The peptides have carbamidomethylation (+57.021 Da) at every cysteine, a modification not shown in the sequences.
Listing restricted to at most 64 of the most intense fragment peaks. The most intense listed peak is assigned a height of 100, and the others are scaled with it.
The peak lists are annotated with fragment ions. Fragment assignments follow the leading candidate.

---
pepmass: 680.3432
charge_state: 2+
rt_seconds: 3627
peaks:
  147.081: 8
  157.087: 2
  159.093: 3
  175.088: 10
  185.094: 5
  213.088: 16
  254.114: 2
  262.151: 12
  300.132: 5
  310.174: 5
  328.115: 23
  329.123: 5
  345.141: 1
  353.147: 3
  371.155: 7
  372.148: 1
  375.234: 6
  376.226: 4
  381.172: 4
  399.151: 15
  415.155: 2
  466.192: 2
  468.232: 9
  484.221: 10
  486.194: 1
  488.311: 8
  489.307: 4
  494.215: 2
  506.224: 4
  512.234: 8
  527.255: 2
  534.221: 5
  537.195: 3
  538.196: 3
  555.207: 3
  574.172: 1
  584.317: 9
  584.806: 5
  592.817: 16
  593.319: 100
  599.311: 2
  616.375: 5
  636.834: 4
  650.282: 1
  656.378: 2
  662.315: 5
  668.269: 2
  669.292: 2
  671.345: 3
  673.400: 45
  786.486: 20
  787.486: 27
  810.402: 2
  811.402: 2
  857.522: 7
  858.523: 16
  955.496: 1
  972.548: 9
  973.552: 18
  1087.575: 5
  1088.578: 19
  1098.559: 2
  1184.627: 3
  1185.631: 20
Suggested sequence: no confident match
Observed mass: 1358.672 Da

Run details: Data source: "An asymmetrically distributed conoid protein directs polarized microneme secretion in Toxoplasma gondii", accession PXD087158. The biological source of the sample is Toxoplasma gondii ME49. Sample details: extract: streptavidin enrichment of biotinylated proteins, in-gel tryptic digest. Digestion: trypsin.